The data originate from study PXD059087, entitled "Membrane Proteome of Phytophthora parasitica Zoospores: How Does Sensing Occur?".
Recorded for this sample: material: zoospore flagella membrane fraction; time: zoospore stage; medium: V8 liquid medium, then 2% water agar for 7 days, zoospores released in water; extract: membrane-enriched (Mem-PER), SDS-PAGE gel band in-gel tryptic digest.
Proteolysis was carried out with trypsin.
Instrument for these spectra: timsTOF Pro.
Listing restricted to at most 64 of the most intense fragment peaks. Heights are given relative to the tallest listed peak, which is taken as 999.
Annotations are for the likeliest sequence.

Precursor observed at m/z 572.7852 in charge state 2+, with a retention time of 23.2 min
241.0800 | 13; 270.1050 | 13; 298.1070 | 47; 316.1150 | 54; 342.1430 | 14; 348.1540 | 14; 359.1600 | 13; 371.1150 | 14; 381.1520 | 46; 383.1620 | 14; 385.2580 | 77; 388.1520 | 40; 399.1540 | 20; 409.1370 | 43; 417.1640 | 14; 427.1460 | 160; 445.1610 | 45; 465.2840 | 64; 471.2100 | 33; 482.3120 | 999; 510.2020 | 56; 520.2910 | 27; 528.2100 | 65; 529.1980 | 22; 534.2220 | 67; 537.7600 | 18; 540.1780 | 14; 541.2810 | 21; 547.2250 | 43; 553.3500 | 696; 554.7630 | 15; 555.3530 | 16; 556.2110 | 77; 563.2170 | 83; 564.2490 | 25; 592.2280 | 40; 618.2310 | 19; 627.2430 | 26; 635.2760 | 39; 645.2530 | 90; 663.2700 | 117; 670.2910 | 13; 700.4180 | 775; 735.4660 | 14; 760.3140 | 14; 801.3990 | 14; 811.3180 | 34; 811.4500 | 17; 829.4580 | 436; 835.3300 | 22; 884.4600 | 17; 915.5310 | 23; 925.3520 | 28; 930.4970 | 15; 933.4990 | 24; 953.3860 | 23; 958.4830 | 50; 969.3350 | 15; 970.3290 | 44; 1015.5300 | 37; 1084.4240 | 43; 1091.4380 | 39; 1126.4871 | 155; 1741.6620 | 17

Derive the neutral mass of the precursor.
Computed: 1143.556 Da. Method: (m/z − 1.00728) × 2.

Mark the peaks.
m/z 385.2580: y_3
m/z 482.3120: y_4
m/z 553.3500: y_5
m/z 700.4180: y_6
m/z 829.4580: y_7
m/z 1015.5300: y_9
m/z 316.1150: b_3
m/z 445.1610: b_4
m/z 592.2280: b_5
m/z 663.2700: b_6
m/z 760.3140: b_7
m/z 465.2840: y_4-17
m/z 811.4500: y_7-18
m/z 298.1070: b_3-18
m/z 427.1460: b_4-18
m/z 645.2530: b_6-18
m/z 417.1640: a_4

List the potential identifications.
EGEEFAPPLR (firm)